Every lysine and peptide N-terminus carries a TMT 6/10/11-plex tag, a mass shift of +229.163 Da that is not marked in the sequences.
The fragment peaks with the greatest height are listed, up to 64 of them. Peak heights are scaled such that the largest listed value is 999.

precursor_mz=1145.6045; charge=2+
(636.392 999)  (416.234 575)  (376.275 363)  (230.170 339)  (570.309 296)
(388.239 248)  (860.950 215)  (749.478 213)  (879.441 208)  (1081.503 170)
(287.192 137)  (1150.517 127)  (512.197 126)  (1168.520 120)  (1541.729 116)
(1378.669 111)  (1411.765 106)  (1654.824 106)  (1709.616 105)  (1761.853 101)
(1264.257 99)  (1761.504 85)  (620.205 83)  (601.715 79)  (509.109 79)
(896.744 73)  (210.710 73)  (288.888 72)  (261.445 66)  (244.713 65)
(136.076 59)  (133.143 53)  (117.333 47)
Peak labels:
376.275 y1 +K
636.392 y3 +PY
749.478 y4 +L
1411.765 y10
860.950 y13++ +PPD
287.192 b1 +G
416.234 b2 +E
570.309 b4 +PG
879.441 b7 +PPD
1081.503 b9 +SD
1168.520 b10 +S
1378.669 b12 +PL
1541.729 b13 +Y
1654.824 b14 +L
1150.517 b10-H2O
388.239 a2
512.197 int. PPDSD
136.076 imm. Y
230.170 intact tag
Leading candidate: GEPGPPDSDSPLYLPYK
Confidence: confident
Mods: only the fixed ones | Formula: C100[13C]8H162N20[15N]2O32 | Precursor error: +0.4 ppm | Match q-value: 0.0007 | Protein: Ribosome-binding protein 1 (RRBP1, Q28298) | Precursor neutral mass: 2289.194 Da

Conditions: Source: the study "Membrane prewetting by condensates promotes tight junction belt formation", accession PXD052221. Species of origin: Canis lupus familiaris. Sample conditions: strain: MDCK-II. Digestion enzyme: trypsin. For these measurements the instrument was Orbitrap Fusion Lumos.